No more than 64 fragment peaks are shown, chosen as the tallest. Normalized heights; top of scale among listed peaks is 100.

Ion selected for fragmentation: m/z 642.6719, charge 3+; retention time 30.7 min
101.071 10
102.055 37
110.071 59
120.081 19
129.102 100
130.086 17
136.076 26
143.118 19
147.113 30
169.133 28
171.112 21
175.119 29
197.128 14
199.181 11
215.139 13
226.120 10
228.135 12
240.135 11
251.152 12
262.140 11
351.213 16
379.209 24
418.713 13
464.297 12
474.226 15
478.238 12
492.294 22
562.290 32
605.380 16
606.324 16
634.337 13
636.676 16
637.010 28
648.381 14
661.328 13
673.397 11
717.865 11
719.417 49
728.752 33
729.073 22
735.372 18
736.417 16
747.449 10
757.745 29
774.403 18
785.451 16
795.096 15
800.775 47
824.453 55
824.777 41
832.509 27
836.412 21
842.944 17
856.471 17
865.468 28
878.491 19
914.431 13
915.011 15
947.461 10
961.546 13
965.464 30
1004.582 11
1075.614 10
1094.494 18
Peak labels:
ion	m/z
a2	101.071
imm E	102.055
imm H	110.071
y1-H2O	129.102
y1-NH3	130.086
y1	147.113
y2	262.140
b7-H2O^2+	351.213
b4	379.209
y7^2+	418.713
a5	464.297
y8-H2O^2+	474.226
y4	478.238
b5	492.294
y14^3+	562.290
b6	605.380
y5	606.324
precursor-H2O^3+	636.676
precursor-H2O^3+ M+1	637.010
y11^2+	661.328
y12^2+	717.865
b7	719.417
y6	735.372
y13^2+	774.403
b8	832.509
y7	836.412
y14^2+	842.944
y8-H2O	947.461
b9	961.546
y8	965.464
y9	1094.494
Best match: AGIHIINLEETEKCLDK [99%]
Modifications: none; Chemical formula: C83H140N22O28S; Precursor mass error: +0.5 ppm; Intensity explained: 53%; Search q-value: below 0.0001; From protein: Small ribosomal subunit protein uS2 (rpsB, B2UPX6); Neutral mass: 1924.994 Da; Order taken from the database: A1-I3, C14-L15

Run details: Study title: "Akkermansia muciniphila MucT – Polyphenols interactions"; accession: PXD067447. Species sampled: Akkermansia muciniphila ATCC BAA-835. Experimental condition: strain: MucT (ATCC BAA-835); material: cells; medium: basal medium; treatment: vehicle control; time: 21 h. Proteins were proteolysed with trypsin. Instrument: Orbitrap Exploris 480; fragmentation: HCD.